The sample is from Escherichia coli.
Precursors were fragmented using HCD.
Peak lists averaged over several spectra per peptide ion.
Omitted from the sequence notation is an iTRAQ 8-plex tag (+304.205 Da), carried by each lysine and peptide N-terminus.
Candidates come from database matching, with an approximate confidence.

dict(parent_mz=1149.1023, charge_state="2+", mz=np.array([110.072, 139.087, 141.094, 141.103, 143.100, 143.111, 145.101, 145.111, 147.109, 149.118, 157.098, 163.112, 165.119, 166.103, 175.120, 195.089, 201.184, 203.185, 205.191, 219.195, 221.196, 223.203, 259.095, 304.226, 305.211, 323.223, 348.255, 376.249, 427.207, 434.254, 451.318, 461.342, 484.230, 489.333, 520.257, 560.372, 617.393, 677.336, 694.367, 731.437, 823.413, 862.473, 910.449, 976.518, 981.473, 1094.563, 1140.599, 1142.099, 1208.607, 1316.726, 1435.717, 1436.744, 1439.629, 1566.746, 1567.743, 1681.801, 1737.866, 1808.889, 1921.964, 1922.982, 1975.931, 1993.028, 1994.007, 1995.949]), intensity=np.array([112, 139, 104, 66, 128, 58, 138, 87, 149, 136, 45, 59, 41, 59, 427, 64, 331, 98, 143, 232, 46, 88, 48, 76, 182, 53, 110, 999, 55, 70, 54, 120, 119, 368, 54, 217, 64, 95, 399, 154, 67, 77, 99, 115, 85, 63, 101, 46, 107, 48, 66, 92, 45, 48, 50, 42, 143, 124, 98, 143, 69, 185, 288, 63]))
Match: ALAGNMNINLASEPIGHDR 99%
Modifications: only the fixed ones | Molecular formula: C90[13C]7H161N30[15N]O31S | Source protein: Aconitate hydratase A (acnA, P25516) | Organism: Escherichia coli | Order taken from the database: P14-I15, H17-D18
Labelled peaks:
imm(H)	110.072
y_1	175.120
int(GH)	195.089
tag ion	305.211
a_1	348.255
b_1	376.249
y_3	427.207
a_2	461.342
y_4	484.230
b_2	489.333
int(PIGHD)	520.257
b_3	560.372
b_4	617.393
y_6-NH3	677.336
y_6	694.367
b_5	731.437
y_7	823.413
b_6	862.473
y_8	910.449
b_7	976.518
y_9	981.473
y_10	1094.563
precursor-NH3(2+)	1140.599
y_11	1208.607
b_10	1316.726
y_13	1435.717
y_13+i	1436.744
y_14	1566.746
y_14+i	1567.743
y_16	1737.866
y_17	1808.889
y_18	1921.964
y_18+i	1922.982